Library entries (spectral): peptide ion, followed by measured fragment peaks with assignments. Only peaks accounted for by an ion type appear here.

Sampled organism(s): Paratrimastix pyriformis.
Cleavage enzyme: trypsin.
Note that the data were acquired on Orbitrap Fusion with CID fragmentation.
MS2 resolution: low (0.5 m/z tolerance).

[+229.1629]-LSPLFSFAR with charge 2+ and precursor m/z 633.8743
BEGIN PEAKS
229.15: 6 (y2-NH3)
315.30: 18 (a1)
343.36: 43 (b1)
376.24: 8 (y3-NH3)
377.25: 1 (y3-NH3 iso1)
393.37: 4 (y3)
402.32: 7 (a2)
412.36: 5 (b2-H2O)
430.30: 43 (b2)
431.25: 2 (b2 iso1)
480.17: 7 (y4)
622.38: 3 (b4-H2O)
624.83: 59 (precursor-H2O++)
640.33: 21 (b4)
740.49: 5 (y6)
787.46: 25 (b5)
837.42: 67 (y7)
838.61: 4 (y7 iso1)
856.52: 17 (b6-H2O)
874.56: 28 (b6)
906.52: 4 (y8-H2O)
924.60: 100 (y8)
1003.54: 6 (b7-H2O)
1021.66: 19 (b7)
1092.73: 28 (b8)
END PEAKS
Match probability: 0.99

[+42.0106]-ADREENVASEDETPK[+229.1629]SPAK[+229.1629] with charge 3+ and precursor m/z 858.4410
BEGIN PEAKS
376.26: 8 (y1)
385.26: 4 (b3)
447.23: 2 (y2)
514.23: 3 (b4)
543.73: 100 (y6++ or y11-H2O+++)
594.10: 41 (y7++)
631.36: 18 (y4)
632.47: 9 (y4 iso1)
643.45: 15 (b5)
658.61: 92 (y8++)
716.36: 15 (y9++)
782.63: 69 (y17+++)
824.07: 12 (y11++)
828.34: 9 (a7)
927.35: 8 (b8)
966.41: 21 (y14++)
972.30: 18 (b15++)
988.63: 3 (y5)
1014.47: 3 (b9)
1085.76: 22 (y6)
1086.71: 13 (y6 iso1)
1095.39: 9 (y16++)
1143.54: 9 (b10)
1144.56: 7 (b10 iso1)
1186.77: 5 (y7)
1258.57: 41 (b11)
1259.56: 31 (b11 iso1)
1387.67: 12 (b12)
1388.71: 12 (b12 iso1)
1488.66: 10 (b13)
1489.65: 9 (b13 iso1)
END PEAKS
Match probability: 0.99

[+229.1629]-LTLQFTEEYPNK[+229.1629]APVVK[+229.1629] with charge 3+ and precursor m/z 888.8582
BEGIN PEAKS
343.25: 11 (b1)
376.20: 21 (y1)
377.27: 7 (y1 iso1)
444.43: 18 (b2)
475.24: 14 (y2)
550.48: 8 (y6++)
557.38: 14 (b3)
655.96: 79 (y8++)
671.37: 100 (y4)
672.55: 35 (y4 iso1)
685.38: 24 (b4)
686.34: 13 (b4 iso1)
737.29: 44 (y9++)
742.56: 24 (y5)
743.60: 11 (y5 iso1)
802.20: 23 (y10++)
832.75: 25 (b5)
866.87: 22 (y11++)
917.42: 18 (y12++)
933.60: 16 (b6)
934.77: 11 (b6 iso1)
961.94: 15 (b12++)
990.67: 18 (y13++)
997.41: 40 (b13++)
1054.83: 27 (y14++)
1062.65: 12 (b7)
1063.61: 9 (b7 iso1)
1145.59: 25 (b16++)
1191.71: 32 (b8)
1192.67: 27 (b8 iso1)
1310.92: 20 (y8)
1354.71: 16 (b9)
END PEAKS
Match probability: 0.99

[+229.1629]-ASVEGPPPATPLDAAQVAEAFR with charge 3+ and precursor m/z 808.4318
BEGIN PEAKS
322.15: 8 (y2)
376.25: 13 (y3-NH3)
393.19: 23 (y3)
522.47: 83 (y4)
593.21: 54 (y5)
594.21: 11 (y5 iso1)
644.39: 52 (y12++)
673.54: 34 (b5)
674.42: 15 (b5 iso1)
692.35: 20 (y6)
695.29: 10 (y13++)
827.53: 15 (y16++)
891.43: 17 (y8)
892.55: 12 (y8 iso1)
916.20: 100 (b17++)
946.64: 7 (b8-H2O)
951.77: 62 (b18++)
962.62: 9 (y9)
1016.07: 32 (b19++)
1035.91: 7 (b9)
1042.74: 8 (b20-H2O++)
1051.89: 54 (b20++)
1077.58: 10 (y10)
1136.73: 30 (b10)
1287.78: 33 (y12)
1288.76: 33 (y12 iso1)
END PEAKS
Match probability: 0.99

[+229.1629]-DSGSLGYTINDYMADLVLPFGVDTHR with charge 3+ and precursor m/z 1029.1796
BEGIN PEAKS
413.23: 6 (y3)
576.28: 8 (b4)
689.32: 13 (b5)
690.31: 3 (b5 iso1)
746.35: 6 (b6)
758.42: 16 (b12++)
823.70: 10 (b13++)
831.48: 7 (y7)
909.55: 35 (b7)
928.62: 100 (y8)
1010.48: 8 (b8)
1041.54: 30 (y9)
1042.52: 9 (y9 iso1)
1123.63: 15 (b9)
1124.74: 8 (b9 iso1)
1140.61: 14 (y10)
1141.58: 6 (y10 iso1)
1352.93: 14 (b11)
1353.78: 4 (b11 iso1)
1368.70: 6 (y12)
1439.85: 7 (y13)
1498.74: 3 (b12-NH3)
1515.80: 5 (b12)
1570.96: 3 (y14)
1832.81: 3 (b15)
END PEAKS
Match probability: 0.99